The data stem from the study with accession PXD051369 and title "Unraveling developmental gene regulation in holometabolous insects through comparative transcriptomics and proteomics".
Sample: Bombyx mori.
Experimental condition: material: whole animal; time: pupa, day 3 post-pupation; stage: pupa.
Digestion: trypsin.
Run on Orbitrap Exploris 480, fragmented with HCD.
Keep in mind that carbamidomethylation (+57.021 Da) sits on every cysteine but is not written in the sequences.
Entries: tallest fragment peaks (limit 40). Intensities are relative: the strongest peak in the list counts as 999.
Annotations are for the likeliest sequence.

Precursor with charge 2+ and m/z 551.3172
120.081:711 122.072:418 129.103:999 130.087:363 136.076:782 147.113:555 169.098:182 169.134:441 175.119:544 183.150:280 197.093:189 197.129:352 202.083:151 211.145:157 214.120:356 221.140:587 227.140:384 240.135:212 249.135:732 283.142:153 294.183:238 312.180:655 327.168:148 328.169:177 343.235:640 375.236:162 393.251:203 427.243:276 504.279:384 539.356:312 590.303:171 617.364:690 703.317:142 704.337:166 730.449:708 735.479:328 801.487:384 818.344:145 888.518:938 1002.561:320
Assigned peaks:
ion	m/z
y1	175.119
y3	375.236
y4	504.279
y5	617.364
y6	730.449
y7	801.487
y8	888.518
y9	1002.561
b2	214.120
b2-NH3	197.093
b3-H2O	283.142
Suggested sequence: VNSALIESIR
Confidence: near certain, 99%
Alternatives: nothing close
Elemental formula: C47H84N14O16
Calculated monoisotopic mass: 1100.6190 Da
Mass error: +0.8 ppm
Intensity explained: 31%
Backbone bonds with an ion: 8 of 9
Protein: 5-oxoprolinase (A0A8R2GCF5)
Order not shown by the fragments: S8-I9